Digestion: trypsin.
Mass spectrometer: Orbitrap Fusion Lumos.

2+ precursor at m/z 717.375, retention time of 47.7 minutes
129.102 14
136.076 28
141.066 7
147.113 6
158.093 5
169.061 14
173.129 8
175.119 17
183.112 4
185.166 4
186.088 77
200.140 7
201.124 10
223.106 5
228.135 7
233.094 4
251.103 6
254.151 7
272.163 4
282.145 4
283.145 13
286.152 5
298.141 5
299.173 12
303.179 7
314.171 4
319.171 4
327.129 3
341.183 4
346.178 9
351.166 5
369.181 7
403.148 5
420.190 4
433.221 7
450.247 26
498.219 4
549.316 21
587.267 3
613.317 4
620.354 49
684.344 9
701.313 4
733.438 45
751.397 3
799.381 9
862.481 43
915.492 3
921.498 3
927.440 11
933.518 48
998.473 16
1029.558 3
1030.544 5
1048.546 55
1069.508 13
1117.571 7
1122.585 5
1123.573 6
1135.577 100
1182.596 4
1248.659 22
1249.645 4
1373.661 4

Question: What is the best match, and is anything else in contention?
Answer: {"ANLSDAEVALFQR": 0.99}

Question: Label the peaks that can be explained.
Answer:
m/z 1135.577: y10
m/z 186.088: b2
m/z 1048.546: y9
m/z 933.518: y8
m/z 733.438: y6
m/z 862.481: y7
m/z 450.247: y3
m/z 1248.659: y11
m/z 175.119: y1
m/z 169.061: b2-NH3
m/z 299.173: b3
m/z 201.124: internal-LS
m/z 173.129: internal-LS-CO
m/z 200.140: internal-NL-CO
m/z 228.135: internal-NL
m/z 433.221: y3-NH3
m/z 369.181: b4-NH3
m/z 1117.571: y10-H2O
m/z 303.179: y2
m/z 158.093: a2
m/z 403.148: internal-SDAE
m/z 286.152: y2-NH3
m/z 282.145: b3-NH3
m/z 183.112: internal-LS-H2O
m/z 701.313: b7

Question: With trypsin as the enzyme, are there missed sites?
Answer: Count: 0.

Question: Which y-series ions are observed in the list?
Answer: y1, y2, y3, y6, y7, y8, y9, y10 and y11.

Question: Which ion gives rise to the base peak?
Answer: The peak at m/z 1135.577 is y10: the last 10 residues (SDAEVALFQR), charge 1+.